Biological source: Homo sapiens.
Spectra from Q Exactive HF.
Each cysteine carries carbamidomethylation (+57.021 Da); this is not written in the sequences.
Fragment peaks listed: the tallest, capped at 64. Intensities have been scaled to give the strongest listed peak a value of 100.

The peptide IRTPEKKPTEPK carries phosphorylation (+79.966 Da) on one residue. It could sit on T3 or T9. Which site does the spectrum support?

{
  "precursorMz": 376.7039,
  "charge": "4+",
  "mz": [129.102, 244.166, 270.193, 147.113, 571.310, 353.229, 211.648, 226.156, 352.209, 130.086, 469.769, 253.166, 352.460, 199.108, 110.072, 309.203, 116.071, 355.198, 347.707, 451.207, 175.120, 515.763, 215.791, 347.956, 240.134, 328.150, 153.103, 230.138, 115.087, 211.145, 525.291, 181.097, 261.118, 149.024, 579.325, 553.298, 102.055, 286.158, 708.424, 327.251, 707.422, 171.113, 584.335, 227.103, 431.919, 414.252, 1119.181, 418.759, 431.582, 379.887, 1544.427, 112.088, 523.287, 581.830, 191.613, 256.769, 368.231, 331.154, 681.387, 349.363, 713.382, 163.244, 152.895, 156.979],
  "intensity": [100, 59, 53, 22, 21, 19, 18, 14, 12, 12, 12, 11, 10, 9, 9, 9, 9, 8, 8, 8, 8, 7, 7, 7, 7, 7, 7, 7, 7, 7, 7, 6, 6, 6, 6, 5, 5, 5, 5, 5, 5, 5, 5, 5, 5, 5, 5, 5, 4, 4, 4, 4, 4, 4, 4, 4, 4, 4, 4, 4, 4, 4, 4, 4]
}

The site of modification is T3; the peptide is IRT(+79.97)PEKKPTEPK. Take y5 2+ at 286.158, b3 at 451.207 and y5 at 571.310: this evidence fits T3 and not T9.

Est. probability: 99%
Peak labels:
129.102: y1-H2O
244.166: y2
270.193: b2
147.113: y1
571.310: y5
353.229: b3-H3PO4
226.156: y2-H2O
352.209: parent-H3PO4 4+
130.086: y1-NH3
469.769: y8-H2O 2+
253.166: b2-NH3
352.460: parent-H3PO4 4+ iso1
199.108: internal PT
355.198: y3-H2O
451.207: b3
328.150: internal PTE
181.097: internal PT-H2O
579.325: b5-H3PO4
553.298: y5-H2O
102.055: Imm-E
286.158: y5 2+
707.422: b6-H3PO4
171.113: internal PT-CO
227.103: internal PE
414.252: y7 2+
112.088: Imm-R-NH3
581.830: b10-H3PO4 2+
681.387: y6-H2O